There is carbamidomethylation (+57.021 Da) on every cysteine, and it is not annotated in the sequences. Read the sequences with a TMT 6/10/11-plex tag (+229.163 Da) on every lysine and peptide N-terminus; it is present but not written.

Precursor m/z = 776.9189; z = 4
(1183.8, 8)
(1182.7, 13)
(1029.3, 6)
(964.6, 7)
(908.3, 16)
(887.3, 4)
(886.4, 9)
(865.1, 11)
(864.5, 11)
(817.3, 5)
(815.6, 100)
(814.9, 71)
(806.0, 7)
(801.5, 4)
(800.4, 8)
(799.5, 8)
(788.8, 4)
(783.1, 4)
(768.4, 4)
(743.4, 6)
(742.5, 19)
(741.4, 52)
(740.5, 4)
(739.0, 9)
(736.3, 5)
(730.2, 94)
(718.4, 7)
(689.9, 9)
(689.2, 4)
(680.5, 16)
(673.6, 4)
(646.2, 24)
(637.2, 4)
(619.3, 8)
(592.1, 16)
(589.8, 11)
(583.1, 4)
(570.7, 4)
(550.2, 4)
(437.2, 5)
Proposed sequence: DLPSVPPLELSVPADYPAQSPLWIDR - 90%
Modifications: only the fixed ones
Precursor mass error: +1.0 ppm
Explained intensity: 42%
Backbone bonds with an ion: 9 of 25
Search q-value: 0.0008
Residues whose order the peaks leave open: D1-V5, P6-L8, P13-Y16, P17-Q19, P21-R26
Peak assignments:
799.5 y6
886.4 y7
1182.7 y10
592.1 y10^2+
814.9 y14^2+
864.5 y15^2+
908.3 y16^2+
964.6 y17^2+
1029.3 y18^2+
741.4 b5
739.0 b12^2+
806.0 y14-H2O^2+
742.5 b5 isotope
887.3 y7 isotope
1183.8 y10 isotope

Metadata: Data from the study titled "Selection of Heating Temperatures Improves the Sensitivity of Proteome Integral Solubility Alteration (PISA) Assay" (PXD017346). The sample comes from Homo sapiens. Recorded for this sample: material: cell line lysate. Proteins were cut into peptides with trypsin. The measurements used Orbitrap Fusion as the mass spectrometer and CID for fragmentation. MS2 resolution: low (0.5 m/z tolerance).